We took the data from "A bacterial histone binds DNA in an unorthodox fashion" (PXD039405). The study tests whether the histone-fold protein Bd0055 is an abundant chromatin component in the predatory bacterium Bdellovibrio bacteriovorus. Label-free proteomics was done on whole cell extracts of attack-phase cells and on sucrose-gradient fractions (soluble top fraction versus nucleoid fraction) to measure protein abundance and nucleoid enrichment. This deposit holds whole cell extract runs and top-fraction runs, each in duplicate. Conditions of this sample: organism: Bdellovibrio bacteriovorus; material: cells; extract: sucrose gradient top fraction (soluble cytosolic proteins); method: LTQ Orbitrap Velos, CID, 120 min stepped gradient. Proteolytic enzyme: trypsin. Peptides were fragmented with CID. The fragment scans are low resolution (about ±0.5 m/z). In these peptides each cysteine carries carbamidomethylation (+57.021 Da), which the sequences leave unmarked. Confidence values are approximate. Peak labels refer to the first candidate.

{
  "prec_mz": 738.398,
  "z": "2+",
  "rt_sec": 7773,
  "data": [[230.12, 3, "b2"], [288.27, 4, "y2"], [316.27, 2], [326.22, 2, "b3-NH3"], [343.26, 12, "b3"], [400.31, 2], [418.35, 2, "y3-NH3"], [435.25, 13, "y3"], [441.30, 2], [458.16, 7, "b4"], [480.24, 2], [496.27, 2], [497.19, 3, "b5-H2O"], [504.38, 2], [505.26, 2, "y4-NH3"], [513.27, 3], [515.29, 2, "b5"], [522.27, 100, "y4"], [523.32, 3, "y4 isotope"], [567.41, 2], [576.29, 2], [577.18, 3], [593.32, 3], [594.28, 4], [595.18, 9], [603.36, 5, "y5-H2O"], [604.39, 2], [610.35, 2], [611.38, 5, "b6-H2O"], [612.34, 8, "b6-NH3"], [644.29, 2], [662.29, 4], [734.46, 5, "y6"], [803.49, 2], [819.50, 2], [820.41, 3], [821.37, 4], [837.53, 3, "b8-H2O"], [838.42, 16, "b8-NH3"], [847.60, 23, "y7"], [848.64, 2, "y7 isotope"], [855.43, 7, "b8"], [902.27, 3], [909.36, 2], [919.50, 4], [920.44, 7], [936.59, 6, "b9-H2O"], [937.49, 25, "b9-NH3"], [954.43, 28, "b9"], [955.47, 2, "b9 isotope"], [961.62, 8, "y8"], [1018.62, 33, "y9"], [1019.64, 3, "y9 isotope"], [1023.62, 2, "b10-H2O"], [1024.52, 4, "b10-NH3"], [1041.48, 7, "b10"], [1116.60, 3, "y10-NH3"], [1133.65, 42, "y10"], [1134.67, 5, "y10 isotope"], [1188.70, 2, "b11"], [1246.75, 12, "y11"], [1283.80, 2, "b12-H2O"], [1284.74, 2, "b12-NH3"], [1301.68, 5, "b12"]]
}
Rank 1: NDLDGNILVSFIR
Confidence in the match: very high, 99%
PTMs: none
Molecular formula: C65H106N18O21
Calculated monoisotopic mass: 1474.7780 Da
Precursor neutral mass: 1474.781 Da
Stretches of unproven order: N1-D2